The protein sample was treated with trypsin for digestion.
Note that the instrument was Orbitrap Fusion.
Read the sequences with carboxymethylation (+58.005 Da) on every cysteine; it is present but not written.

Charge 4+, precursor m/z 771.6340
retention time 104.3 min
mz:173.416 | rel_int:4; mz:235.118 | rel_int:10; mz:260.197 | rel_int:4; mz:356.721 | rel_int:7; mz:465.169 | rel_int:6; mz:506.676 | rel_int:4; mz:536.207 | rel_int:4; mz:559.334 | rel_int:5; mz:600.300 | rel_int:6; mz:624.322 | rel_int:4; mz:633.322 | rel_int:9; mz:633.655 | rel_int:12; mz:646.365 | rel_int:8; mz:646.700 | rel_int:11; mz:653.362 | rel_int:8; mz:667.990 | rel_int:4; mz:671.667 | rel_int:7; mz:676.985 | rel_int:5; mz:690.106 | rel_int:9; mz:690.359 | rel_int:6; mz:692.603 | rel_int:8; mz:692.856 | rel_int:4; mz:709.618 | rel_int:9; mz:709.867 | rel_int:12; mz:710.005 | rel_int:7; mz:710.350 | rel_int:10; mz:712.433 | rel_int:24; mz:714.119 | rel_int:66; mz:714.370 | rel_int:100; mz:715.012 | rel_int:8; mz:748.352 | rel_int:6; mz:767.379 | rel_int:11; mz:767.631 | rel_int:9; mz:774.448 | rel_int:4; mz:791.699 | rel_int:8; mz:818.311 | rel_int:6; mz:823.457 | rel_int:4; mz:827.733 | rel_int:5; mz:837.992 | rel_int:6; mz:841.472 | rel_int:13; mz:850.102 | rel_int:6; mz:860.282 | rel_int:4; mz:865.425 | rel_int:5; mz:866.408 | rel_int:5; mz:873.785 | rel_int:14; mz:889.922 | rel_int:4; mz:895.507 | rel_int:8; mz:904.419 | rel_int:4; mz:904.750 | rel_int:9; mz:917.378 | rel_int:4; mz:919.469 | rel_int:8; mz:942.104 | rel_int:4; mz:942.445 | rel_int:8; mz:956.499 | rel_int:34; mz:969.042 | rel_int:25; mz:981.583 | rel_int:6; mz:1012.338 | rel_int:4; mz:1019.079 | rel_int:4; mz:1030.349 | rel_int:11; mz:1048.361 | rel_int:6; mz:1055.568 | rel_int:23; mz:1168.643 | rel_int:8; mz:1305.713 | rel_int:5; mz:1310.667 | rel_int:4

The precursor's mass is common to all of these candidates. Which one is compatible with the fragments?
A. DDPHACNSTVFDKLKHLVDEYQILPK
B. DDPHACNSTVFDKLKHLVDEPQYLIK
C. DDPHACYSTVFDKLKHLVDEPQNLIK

C, peptide DDPHACYSTVFDKLKHLVDEPQNLIK. Matching the b and y ions to the spectrum gives 5 for A, 8 for B and 26 for C.

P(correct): 0.99
Ions assigned: 260.197 -> y2; 712.433 -> y6; 356.721 -> y6 2+; 841.472 -> y7; 956.499 -> y8; 1055.568 -> y9; 1168.643 -> y10; 1305.713 -> y11; 653.362 -> y11 2+; 837.992 -> y14 2+; 895.507 -> y15 2+; 969.042 -> y16 2+; 646.365 -> y16 3+; 850.102 -> y21 3+; 873.785 -> y22 3+; 919.469 -> y23 3+; 714.119 -> y24 4+; 465.169 -> b4; 536.207 -> b5; 860.282 -> b7; 1048.361 -> b9; 676.985 -> b17 3+; 710.005 -> b18 3+; 748.352 -> b19 3+; 866.408 -> b22 3+; 904.419 -> b23 3+; 942.104 -> b24 3+; 823.457 -> y7-H2O; 1030.349 -> b9-H2O; 767.379 -> precursor-NH3 4+; 235.118 -> PH internal; 646.700 -> y16 3+ M+1; 714.370 -> y24 4+ M+1; 767.631 -> precursor-NH3 4+ M+1; 904.750 -> b23 3+ M+1; 942.445 -> b24 3+ M+1